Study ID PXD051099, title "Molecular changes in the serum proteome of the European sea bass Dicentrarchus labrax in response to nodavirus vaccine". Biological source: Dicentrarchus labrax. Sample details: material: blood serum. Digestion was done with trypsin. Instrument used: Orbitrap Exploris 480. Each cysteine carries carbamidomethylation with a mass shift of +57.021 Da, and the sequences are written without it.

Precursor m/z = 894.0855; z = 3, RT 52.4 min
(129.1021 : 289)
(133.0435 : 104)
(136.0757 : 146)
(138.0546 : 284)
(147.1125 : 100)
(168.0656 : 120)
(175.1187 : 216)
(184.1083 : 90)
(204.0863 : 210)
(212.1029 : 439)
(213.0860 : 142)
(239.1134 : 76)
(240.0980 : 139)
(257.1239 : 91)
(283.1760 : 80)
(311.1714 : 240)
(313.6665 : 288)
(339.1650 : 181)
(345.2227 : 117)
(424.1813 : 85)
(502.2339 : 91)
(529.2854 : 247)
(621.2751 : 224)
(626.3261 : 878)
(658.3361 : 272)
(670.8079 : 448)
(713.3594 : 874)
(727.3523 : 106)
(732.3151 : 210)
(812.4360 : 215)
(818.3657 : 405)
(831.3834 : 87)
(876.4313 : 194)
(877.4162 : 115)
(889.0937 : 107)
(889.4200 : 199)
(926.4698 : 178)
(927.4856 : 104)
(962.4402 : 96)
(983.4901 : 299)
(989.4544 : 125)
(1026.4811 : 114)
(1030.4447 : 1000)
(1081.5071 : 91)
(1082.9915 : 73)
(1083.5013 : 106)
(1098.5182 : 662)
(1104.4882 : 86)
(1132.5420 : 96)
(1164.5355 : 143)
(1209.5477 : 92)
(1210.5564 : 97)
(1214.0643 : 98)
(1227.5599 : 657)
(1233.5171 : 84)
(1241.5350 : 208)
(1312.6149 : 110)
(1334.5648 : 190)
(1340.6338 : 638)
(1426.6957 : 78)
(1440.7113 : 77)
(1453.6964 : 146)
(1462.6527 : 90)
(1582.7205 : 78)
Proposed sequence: [-17.0265]-QQLYLQM[+15.9949]NSLKTEDSAVYYCAR - 99%
Modified residues: cyclisation to pyroglutamate on the N-terminus and oxidation on M7 | Chemical formula: C116H178N30O39S2 | Matched intensity: 19% | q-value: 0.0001 | Precursor neutral mass: 2679.235 Da | Residues whose order the peaks leave open: Q1-Q2, M7-L10, S15-A16, Y18-A21
Marked peaks: {"133.0435": "immonium C(cam)", "136.0757": "immonium Y", "175.1187": "y1", "212.1029": "a2", "240.0980": "b2", "732.3151": "y5", "831.3834": "y6", "962.4402": "y16++", "989.4544": "y8", "1026.4811": "y17++", "1082.9915": "y18++", "1083.5013": "y18++ isotope", "1104.4882": "y9", "1132.5420": "y19-CH4SO++", "1164.5355": "y19++", "1209.5477": "b20-NH3++", "1233.5171": "y10", "1334.5648": "y11", "1462.6527": "y12"}
Probable second peptide in the scan: CRIVECPDPNVLENGNVSPPQER, 3+, precursor 893.76. Ions: y5 626.3261, b5 658.3361, y6 713.3594, b6 818.3657, y8 926.4698, y9 983.4901, b8 1030.4447, b10 1241.5350, b12 1453.6964